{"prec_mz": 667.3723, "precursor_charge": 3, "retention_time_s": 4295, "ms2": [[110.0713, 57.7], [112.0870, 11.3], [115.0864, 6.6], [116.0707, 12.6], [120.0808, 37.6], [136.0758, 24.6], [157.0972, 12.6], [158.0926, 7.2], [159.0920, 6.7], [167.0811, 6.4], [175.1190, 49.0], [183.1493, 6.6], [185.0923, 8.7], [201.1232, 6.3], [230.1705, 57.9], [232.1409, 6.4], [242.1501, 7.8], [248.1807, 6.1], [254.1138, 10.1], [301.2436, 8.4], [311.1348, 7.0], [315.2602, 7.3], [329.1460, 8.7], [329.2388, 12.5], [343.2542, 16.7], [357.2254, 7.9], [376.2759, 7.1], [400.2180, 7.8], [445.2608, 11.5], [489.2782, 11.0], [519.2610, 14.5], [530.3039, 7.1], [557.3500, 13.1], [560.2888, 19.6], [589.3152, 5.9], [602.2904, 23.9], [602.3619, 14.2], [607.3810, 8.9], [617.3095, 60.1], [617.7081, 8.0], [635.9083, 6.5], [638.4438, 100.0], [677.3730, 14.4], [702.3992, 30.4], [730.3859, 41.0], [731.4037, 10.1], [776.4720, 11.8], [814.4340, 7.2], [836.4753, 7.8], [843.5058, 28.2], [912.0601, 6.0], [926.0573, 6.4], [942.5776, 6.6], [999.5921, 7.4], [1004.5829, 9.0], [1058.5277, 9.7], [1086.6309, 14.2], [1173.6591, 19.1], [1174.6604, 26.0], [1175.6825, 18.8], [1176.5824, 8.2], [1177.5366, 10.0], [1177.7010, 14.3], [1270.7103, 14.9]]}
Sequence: (+229.16)-SGAN(+0.98)GIPSSGVIQINSIR (near certain, 99%)
Mods: a TMT 6/10/11-plex tag on the N-terminus and deamidation on N4
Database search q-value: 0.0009
Precursor neutral mass: 1999.095 Da
Stretches of unproven order: S1-A3, I6-P7, I12-Q13, N15-I17
What each peak is: 175.1190 (y1), 489.2782 (y4), 602.3619 (y5), 843.5058 (y7), 942.5776 (y8), 999.5921 (y9), 1086.6309 (y10), 1173.6591 (y11), 445.2608 (b3), 560.2888 (b4), 617.3095 (b5), 1058.5277 (b10), 158.0926 (y1-NH3), 357.2254 (y3-H2O), 589.3152 (a5), 329.1460 (internal PSSG), 112.0870 (R-NH3 immonium), 230.1705 (whole tag), 1174.6604 (y11 M+1), 1175.6825 (y11 M+2)

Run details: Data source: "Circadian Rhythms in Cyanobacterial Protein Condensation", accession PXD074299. Sampled organism(s): Synechococcus elongatus PCC 7942 = FACHB-805. Recorded for this sample: strain: PCC 7942; time: dawn; extract: soluble supernatant fraction. Protein digestion was performed with trypsin. Instrument used: Orbitrap Fusion Lumos. Fragmentation used: HCD.